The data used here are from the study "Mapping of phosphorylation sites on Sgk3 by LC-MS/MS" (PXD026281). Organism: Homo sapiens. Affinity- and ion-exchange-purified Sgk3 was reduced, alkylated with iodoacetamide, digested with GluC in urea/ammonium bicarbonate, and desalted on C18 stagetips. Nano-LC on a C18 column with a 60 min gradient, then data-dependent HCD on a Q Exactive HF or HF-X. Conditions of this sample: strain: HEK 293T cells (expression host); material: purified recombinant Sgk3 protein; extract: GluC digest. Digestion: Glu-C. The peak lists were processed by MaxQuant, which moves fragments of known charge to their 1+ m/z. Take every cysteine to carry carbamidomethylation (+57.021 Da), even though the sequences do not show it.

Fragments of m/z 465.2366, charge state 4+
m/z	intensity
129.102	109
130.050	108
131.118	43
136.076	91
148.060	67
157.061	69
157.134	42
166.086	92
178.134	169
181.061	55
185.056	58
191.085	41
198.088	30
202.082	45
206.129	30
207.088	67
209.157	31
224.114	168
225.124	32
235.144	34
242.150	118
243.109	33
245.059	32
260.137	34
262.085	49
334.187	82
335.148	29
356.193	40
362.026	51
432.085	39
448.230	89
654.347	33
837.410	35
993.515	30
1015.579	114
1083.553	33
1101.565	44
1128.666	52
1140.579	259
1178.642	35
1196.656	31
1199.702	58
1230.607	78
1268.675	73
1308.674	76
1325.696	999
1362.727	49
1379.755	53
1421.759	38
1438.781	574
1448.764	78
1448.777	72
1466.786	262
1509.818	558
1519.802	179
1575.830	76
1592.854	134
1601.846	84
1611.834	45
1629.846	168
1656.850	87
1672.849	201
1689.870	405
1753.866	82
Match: SNM(+15.99)ALGKFRAALRDYE
P(correct): 0.99
Modified residues: oxidation on M3 | Theoretical neutral mass: 1856.9203 Da | Intensity explained: 50% | Backbone bonds with an ion: 9 of 15 | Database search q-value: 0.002 | Source protein: Serine/threonine-protein phosphatase 5 (PPP5C, P53041) | Observed mass: 1856.917 Da | Termini: one end was not made by the enzyme | Order taken from the database: S1-N2, A10-Y15
Peak labels:
148.060: y1
837.410: y7
993.515: y8
1140.579: y9
1268.675: y10
1325.696: y11
1438.781: y12
1509.818: y13
1656.850: y14
202.082: b2
130.050: y1-H2O
1308.674: y11-NH3
654.347: y11-H2O^2
1421.759: y12-NH3
1592.854: y14-CH4SO
1753.866: y15-NH3
185.056: b2-NH3
242.150: int. ALG
262.085: int. NM(+15.99)
136.076: Y immonium